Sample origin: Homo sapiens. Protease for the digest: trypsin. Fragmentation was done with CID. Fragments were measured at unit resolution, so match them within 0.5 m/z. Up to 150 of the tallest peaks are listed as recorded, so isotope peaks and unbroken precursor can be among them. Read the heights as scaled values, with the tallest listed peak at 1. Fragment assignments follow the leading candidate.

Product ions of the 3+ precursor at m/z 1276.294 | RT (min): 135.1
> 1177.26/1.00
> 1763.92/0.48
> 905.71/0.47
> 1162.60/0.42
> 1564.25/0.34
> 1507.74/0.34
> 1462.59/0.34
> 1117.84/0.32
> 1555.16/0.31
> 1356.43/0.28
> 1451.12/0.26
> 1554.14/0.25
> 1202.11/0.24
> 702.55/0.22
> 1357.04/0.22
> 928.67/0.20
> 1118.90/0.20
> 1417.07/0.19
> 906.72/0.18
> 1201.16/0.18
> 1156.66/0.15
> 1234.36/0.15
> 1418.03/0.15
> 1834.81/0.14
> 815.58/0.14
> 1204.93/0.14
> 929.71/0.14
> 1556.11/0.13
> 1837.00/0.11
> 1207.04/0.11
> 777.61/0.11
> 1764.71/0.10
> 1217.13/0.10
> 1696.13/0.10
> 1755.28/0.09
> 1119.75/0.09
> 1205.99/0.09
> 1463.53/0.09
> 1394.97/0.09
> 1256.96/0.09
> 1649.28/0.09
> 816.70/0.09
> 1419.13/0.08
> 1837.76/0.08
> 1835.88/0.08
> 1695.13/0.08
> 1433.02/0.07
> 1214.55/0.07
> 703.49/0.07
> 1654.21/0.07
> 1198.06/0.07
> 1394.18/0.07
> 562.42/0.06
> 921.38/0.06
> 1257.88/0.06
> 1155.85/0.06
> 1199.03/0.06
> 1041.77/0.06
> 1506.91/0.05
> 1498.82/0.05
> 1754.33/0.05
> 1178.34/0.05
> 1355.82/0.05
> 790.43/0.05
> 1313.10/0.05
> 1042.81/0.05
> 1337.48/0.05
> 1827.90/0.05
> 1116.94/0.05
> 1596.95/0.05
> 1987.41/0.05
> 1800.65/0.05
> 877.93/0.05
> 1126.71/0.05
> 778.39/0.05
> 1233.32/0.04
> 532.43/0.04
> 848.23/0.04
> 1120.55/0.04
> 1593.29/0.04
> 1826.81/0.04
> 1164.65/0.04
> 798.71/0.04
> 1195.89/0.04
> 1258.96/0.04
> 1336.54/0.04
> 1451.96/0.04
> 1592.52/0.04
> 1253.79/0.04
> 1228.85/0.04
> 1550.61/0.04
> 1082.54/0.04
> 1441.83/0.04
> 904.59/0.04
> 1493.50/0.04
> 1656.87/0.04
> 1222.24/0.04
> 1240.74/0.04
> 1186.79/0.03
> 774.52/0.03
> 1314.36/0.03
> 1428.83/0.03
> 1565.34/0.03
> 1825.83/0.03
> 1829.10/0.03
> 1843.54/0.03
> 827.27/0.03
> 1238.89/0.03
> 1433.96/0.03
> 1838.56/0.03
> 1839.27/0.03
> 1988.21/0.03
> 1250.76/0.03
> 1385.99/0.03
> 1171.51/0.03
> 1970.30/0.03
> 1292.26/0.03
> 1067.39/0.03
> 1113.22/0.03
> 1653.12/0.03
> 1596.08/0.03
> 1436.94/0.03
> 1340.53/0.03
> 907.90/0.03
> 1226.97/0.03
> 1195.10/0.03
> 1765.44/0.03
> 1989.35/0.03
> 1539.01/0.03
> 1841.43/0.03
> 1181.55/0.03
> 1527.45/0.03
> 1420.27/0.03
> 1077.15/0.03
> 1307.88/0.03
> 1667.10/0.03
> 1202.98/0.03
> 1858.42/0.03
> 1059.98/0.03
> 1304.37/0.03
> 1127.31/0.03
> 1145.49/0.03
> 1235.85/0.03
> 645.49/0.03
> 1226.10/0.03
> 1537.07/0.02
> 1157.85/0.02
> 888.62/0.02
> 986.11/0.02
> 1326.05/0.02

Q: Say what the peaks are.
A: 532.43 [y4]; 645.49 [y5 +L]; 702.55 [y6 +G]; 815.58 [y7 +L]; 928.67 [y8 +L]; 1041.77 [y9 +I]; 1155.85 [y10 +N]; 1256.96 [y11 +T]; 1417.07 [y12 +C[+57.0215]]; 1554.14 [y13 +H]; 777.61 [y13++]; 1653.12 [y14 +V]; 905.71 [b5]; 1117.84 [b7 +PD]; 1204.93 [b8 +S]; 1433.02 [b10 +PM]; 1596.08 [b11 +Y]; 1695.13 [b12 +V]; 1238.89 [y11-H2O]; 1186.79 [b8-H2O]; 703.49 [y6 13C]; 816.70 [y7 13C]; 906.72 [b5 13C]; 929.71 [y8 13C]; 1118.90 [b7 13C]; 1205.99 [b8 13C]; 1257.88 [y11 13C]; 1418.03 [y12 13C]; 1433.96 [b10 13C]

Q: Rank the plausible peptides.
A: [+42.0106]-SVDEK[+304.2071]PDSPMYVYESTVHC[+57.0215]TNILLGLNDQR, very strong, 99%

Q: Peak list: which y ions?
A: y4, y5, y6, y7, y8, y9, y10, y11, y12, y13 and y14.

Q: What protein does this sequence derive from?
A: Transcription regulator protein BACH2 (BACH2, Q9BYV9), residues 2 to 31.

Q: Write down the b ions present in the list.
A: b5, b7, b8, b10, b11 and b12.

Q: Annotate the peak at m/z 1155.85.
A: Peak at m/z 1155.85, assigned y10: the last 10 residues (NILLGLNDQR), charge 1+.